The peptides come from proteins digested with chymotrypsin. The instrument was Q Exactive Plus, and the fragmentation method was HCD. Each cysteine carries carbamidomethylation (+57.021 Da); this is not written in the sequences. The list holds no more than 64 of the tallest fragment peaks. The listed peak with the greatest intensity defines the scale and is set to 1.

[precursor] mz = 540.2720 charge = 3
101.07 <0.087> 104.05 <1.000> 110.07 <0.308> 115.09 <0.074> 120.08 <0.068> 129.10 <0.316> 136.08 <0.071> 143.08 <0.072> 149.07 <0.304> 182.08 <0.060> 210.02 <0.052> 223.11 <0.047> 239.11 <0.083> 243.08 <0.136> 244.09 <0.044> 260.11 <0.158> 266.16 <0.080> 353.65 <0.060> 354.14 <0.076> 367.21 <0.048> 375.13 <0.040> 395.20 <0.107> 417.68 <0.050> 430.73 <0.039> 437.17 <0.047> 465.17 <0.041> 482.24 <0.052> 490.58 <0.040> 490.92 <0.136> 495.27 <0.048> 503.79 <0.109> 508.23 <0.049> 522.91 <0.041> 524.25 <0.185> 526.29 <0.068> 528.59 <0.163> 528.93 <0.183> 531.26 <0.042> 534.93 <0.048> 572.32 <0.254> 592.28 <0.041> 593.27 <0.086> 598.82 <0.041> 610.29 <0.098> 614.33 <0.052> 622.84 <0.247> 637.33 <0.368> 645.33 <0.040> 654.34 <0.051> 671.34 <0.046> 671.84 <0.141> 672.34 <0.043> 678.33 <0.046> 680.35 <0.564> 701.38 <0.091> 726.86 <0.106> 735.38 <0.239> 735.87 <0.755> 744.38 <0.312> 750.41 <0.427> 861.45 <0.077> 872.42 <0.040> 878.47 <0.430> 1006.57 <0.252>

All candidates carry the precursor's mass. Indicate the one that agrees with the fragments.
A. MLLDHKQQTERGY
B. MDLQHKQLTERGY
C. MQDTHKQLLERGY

C

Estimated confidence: firm
Fragment annotation:
- 104.05: imm M
- 735.87: y_12-NH3(2+)
- 680.35: y_11(2+)
- 878.47: y_7
- 750.41: y_6
- 637.33: y_5
- 744.38: y_12(2+)
- 110.07: imm H
- 572.32: y_9(2+)
- 1006.57: y_8
- 622.84: y_10(2+)
- 735.38: y_12-H2O(2+)
- 524.25: y_4
- 260.11: b_2
- 671.84: y_11-NH3(2+)
- 243.08: b_2-NH3
- 503.79: y_8(2+)
- 395.20: y_3
- 101.07: imm Q
- 239.11: internal-TH
- 266.16: internal-HK
- 861.45: y_7-NH3
- 354.14: internal-DTH
- 136.08: imm Y
- 182.08: y_1
- 614.33: y_10-NH3(2+)
- 482.24: internal-DTHK
- 495.27: y_8-NH3(2+)
- 367.21: internal-THK
- 244.09: internal-QD
- 375.13: b_3
- 430.73: y_7-H2O(2+)